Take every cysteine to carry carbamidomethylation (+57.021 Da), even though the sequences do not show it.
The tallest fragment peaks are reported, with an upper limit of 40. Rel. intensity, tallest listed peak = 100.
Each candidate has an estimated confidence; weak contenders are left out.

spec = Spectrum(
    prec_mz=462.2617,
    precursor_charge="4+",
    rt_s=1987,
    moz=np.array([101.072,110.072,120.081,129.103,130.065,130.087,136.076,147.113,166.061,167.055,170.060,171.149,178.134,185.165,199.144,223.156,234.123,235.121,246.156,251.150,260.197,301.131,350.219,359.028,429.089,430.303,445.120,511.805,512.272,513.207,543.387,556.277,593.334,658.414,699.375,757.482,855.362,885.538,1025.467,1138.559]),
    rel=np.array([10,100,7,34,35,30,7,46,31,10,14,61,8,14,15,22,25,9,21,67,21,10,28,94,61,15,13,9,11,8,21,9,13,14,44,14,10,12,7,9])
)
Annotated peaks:
m/z 101.072: immonium Q
m/z 110.072: immonium H
m/z 129.103: y1-H2O
m/z 130.087: y1-NH3
m/z 136.076: immonium Y
m/z 147.113: y1
m/z 171.149: a2
m/z 199.144: b2
m/z 223.156: int. LH-CO
m/z 235.121: int. HP
m/z 251.150: int. LH
m/z 260.197: y2
m/z 301.131: int. YH
m/z 350.219: int. VLH
m/z 430.303: y4
m/z 511.805: y9^2
m/z 512.272: y13^3
m/z 513.207: int. HPN[Deamidated]Y
m/z 543.387: y5
m/z 593.334: y10^2
m/z 658.414: y6
m/z 699.375: y12^2
m/z 757.482: y7
m/z 885.538: y8
Best candidate: VVLHPN[Deamidated]YHQVDIGLIK - 95%
Mods: deamidation on N6; Elemental formula: C86H136N22O23; Calculated mass: 1845.0149 Da; Error: +1.5 ppm; Explained intensity: 63%; Source protein: Haptoglobin-related protein (HPR, P00739); Position in protein: 178-193; Taxon: Homo sapiens; Stretches of unproven order: P5-N6, G13-L14

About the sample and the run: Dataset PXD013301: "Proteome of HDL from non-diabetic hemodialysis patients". The sample under study is from Homo sapiens. Recorded for this sample: material: HDL from plasma; clinical group: hemodialysis, non-diabetic. Digested with trypsin. Acquisition instrument: Q Exactive.